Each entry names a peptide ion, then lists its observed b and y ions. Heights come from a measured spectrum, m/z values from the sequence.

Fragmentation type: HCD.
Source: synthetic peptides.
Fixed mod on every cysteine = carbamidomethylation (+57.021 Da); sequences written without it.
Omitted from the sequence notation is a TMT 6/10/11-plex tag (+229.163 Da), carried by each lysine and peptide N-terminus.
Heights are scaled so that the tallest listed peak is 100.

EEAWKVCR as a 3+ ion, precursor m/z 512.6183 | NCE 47
175.119|100 <y1>
335.150|27 <y2>
359.213|56 <b1>
396.242|3 <y4^2+>
434.218|20 <y3>
488.255|76 <b2>
524.800|9 <y6^2+>
551.818|39 <b5^2+>
559.292|64 <b3>
589.321|8 <y7^2+>
601.353|2 <b6^2+>
745.372|19 <b4>
791.476|2 <y4>
977.555|2 <y5>
1048.592|2 <y6>
1177.635|2 <y7>

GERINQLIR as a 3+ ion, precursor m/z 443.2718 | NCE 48
175.119|100 <y1>
286.671|22 <b3^2+>
287.192|29 <b1>
288.203|26 <y2>
343.213|2 <b4^2+>
400.235|13 <b5^2+>
401.287|11 <y3>
416.234|38 <b2>
464.264|5 <b6^2+>
529.346|7 <y4>
572.335|2 <b3>
643.389|14 <y5>
685.419|2 <b4>
756.473|6 <y6>
799.462|4 <b5>

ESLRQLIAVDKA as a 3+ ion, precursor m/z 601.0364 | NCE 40
358.219|38 <b4^2+>
359.213|4 <b1>
422.248|20 <b5^2+>
447.313|100 <y2>
478.790|21 <b6^2+>
535.332|16 <b7^2+>
559.329|11 <b3>
562.340|42 <y3>
570.851|29 <b8^2+>
620.385|11 <b9^2+>
661.408|32 <y4>
677.898|69 <b10^2+>
715.430|13 <b4>
732.445|61 <y5>
845.529|24 <y6>
956.573|6 <b6>
958.613|11 <y7>
1069.657|5 <b7>
1086.672|5 <y8>
1140.694|5 <b8>
1354.789|5 <b10>

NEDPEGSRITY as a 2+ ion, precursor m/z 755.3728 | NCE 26
182.081|3 <y1>
283.129|3 <y2>
344.213|4 <b1>
473.256|6 <b2>
557.770|5 <b8^2+>
588.283|100 <b3>
614.312|2 <b9^2+>
664.836|33 <b10^2+>
696.367|10 <y6>
814.378|8 <b5>
871.399|2 <b6>
922.463|70 <y8>
1037.490|2 <y9>
1166.532|7 <y10>